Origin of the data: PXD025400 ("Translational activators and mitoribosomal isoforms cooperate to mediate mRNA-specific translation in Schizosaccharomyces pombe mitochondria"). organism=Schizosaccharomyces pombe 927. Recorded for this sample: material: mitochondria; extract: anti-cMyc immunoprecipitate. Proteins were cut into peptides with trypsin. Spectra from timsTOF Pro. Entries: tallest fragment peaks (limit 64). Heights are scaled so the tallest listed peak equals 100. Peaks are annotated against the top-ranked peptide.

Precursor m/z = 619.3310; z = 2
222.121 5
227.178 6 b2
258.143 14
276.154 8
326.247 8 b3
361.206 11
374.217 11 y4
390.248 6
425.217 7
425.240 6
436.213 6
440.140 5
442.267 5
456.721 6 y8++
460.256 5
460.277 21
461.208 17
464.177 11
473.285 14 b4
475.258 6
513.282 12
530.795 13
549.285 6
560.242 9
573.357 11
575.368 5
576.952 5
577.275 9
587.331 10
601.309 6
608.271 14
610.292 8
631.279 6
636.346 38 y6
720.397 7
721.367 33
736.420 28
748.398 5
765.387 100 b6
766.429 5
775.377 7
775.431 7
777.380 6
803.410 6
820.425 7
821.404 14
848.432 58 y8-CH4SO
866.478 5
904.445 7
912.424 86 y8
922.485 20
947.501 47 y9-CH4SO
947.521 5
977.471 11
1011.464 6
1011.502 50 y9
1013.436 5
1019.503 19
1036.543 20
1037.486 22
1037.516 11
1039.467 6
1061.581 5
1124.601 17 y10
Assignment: ILVM(ox)EYVAGAR
Estimated confidence: 99%
Close rivals: n/a
Modifications: oxidation on M4
Elemental formula: C55H92N14O16S
Calculated mass: 1236.6536 Da
Mass error: -5.0 ppm
Explained intensity: 46%
Cleavages seen: 7 of 10
Source protein: ABC1 family protein MCP2 homolog (SPBC15C4.02, O60111)
Protein positions: 292-302
Species: Schizosaccharomyces pombe
Measured neutral mass: 1236.647 Da
Stretches of unproven order: A8-R11